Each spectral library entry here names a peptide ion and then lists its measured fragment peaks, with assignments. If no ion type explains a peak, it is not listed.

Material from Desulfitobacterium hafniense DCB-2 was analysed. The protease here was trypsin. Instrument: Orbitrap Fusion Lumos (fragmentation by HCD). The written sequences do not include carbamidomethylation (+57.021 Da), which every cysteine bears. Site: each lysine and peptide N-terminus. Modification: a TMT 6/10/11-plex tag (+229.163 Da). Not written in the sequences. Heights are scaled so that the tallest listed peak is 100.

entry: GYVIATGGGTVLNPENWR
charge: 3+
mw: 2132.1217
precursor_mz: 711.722
mz_values: [1106.616, 1088.604, 1027.541, 1005.565, 948.550, 928.471, 891.516, 834.500, 815.386, 733.452, 701.343, 684.314, 662.414, 549.330, 475.245, 450.259, 287.194, 230.172, 175.121, 158.094, 136.077, 112.088, 102.056]
intensity_values: [9, 13, 12, 13, 9, 33, 11, 12, 24, 37, 35, 11, 46, 66, 9, 21, 10, 100, 49, 19, 11, 8, 10]
ion: ["b10", "b10-H2O", "y8", "b9", "b8", "y7", "b7", "b6", "y6", "b5", "y5", "y5-NH3", "b4", "b3", "y3", "b2", "b1", "intact tag", "y1", "y1-NH3", "Imm-Y", "Imm-R-NH3", "Imm-E"]
How sure: 99%